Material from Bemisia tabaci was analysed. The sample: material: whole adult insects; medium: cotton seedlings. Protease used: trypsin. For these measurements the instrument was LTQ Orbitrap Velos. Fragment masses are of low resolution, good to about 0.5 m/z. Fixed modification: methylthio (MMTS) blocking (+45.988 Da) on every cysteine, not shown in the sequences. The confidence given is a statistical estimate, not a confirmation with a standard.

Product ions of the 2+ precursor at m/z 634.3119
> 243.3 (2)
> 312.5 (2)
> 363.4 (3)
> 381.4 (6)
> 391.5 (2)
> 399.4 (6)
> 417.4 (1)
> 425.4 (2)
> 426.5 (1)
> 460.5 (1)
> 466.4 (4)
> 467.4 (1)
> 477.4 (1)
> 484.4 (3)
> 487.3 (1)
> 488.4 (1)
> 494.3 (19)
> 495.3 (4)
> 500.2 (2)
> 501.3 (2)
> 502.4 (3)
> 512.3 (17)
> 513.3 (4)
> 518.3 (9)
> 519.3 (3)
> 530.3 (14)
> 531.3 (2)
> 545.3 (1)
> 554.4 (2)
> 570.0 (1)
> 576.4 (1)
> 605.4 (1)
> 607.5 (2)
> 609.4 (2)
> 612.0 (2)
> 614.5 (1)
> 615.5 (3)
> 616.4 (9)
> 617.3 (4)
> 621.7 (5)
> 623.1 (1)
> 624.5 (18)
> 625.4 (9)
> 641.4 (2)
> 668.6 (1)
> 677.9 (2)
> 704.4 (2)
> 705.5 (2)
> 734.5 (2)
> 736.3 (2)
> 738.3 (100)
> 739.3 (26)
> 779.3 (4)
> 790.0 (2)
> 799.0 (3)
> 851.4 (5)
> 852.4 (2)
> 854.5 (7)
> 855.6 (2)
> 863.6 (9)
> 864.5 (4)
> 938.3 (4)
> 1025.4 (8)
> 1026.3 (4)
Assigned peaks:
y_6	738.3
y_6 13C	739.3
b_5-H2O	512.3
b_5	530.3
y_9	1025.4
y_7	851.4
y_9 13C	1026.3
y_8	938.3
b_5 13C	531.3
y_7 13C	852.4
Peptide: ELSSLPSYESR, confident
PTMs: none
Formula: C54H86N14O21
Calculated monoisotopic mass: 1266.6092 Da
Backbone bonds with an ion: 4 of 10
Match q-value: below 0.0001